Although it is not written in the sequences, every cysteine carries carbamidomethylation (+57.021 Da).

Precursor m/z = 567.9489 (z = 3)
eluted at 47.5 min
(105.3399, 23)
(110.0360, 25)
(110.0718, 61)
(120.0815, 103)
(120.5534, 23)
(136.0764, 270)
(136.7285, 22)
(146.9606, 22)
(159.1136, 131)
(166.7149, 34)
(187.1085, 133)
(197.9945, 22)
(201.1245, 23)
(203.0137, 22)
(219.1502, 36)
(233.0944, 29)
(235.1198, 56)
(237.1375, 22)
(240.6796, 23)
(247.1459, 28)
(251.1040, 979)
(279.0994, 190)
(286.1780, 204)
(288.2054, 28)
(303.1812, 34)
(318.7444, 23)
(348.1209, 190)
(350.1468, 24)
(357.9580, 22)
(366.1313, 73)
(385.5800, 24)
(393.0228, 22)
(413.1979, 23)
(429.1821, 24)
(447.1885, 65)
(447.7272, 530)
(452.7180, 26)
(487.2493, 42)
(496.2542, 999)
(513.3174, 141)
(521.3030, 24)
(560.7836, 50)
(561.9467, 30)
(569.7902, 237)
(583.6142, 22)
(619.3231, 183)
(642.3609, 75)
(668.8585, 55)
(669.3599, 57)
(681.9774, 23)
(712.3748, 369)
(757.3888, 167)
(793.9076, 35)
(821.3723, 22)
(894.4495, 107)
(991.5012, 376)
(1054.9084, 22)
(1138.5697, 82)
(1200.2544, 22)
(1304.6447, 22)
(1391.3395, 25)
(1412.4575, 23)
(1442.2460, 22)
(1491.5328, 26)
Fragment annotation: 110.07 imm(H) | 120.08 imm(F) | 136.08 imm(Y) | 159.11 internal SV-CO | 187.11 internal SV | 219.15 internal VF-CO | 235.12 internal PH | 247.15 internal VF | 251.10 a2 | 279.10 b2 | 286.18 internal SVV | 303.18 y3 | 348.12 b3-H2O | 350.15 internal PHD | 366.13 b3 | 447.19 b4-H2O | 447.73 y8++ | 487.25 y9-H2O++ | 496.25 y9++ | 513.32 y5 | 560.78 y10-H2O++ | 561.95 parent-H2O+++ | 569.79 y10++ | 619.32 y11++ | 642.36 y6 | 668.86 y12++ | 669.36 y12++ isotope | 712.37 y13++ | 757.39 y7 | 793.91 y14++ | 894.45 y8 | 991.50 y9 | 1138.57 y10
Proposed peptides:
1) N(deam)YSVVFPHDEPLAGR [99%]
Modifications: deamidation on N1
Molecular formula: C77H112N20O24
Error: +5.3 ppm
Backbone bonds with an ion: 11 of 14
Species: Homo sapiens
Neutral mass: 1700.825 Da
Residues whose order the peaks leave open: P11-L12, A13-R15

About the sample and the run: Organism: Homo sapiens. Recorded for this sample: clinical group: histologically normal; time: adult; material: liver; extract: basic reversed-phase peptide fractionation; method: basic reversed-phase fractionation, LTQ Orbitrap Velos; fraction: 04. The protein sample was treated with trypsin for digestion. Fragmentation was done with HCD.